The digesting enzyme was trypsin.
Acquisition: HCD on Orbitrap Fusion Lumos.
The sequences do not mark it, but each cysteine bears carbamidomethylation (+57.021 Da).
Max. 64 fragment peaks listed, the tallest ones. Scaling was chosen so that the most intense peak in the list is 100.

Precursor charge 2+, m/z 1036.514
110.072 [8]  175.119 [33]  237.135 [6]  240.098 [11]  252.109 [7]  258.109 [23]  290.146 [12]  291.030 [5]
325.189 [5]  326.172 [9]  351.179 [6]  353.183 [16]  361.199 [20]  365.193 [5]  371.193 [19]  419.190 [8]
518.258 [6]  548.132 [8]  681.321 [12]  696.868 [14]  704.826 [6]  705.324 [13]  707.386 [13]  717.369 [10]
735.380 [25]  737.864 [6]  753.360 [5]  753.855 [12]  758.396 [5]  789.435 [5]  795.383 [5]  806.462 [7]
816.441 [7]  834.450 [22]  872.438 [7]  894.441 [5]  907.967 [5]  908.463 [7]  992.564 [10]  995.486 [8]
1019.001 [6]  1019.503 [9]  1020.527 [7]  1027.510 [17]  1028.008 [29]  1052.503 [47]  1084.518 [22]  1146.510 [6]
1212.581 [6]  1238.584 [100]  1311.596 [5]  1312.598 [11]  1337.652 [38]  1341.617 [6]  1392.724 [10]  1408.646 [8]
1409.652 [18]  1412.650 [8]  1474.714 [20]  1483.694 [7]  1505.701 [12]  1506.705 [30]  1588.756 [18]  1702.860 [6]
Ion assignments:
175.119	y1 +R
290.146	y2 +D
419.190	y3 +E
518.258	y4 +V
681.321	y5 +Y
894.441	y7 +NV
995.486	y8 +T
1052.503	y9 +G
1238.584	y10 +W
1337.652	y11 +V
1474.714	y12 +H
737.864	y12^2+
1588.756	y13 +N
907.967	y15^2+ +LL
258.109	b2 +EQ
371.193	b3 +L
735.380	b6 +LNH
834.450	b7 +V
1020.527	b8 +W
240.098	b2-H2O
353.183	b3-H2O
717.369	b6-H2O
816.441	b7-H2O
707.386	a6
1027.510	p-H2O^2+
1028.008	p-NH3^2+
237.135	int HV
252.109	int NH
351.179	int NHV
365.193	int LNH
110.072	imm H
908.463	y15^2+ 13C
What it could be:
1) EQLLNHVWGTNVYVEDR (confidence 0.99)
Modifications: none; Calculated monoisotopic mass: 2071.0123 Da; Share of listed intensity explained: 65%; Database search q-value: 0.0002; Neutral mass: 2071.013 Da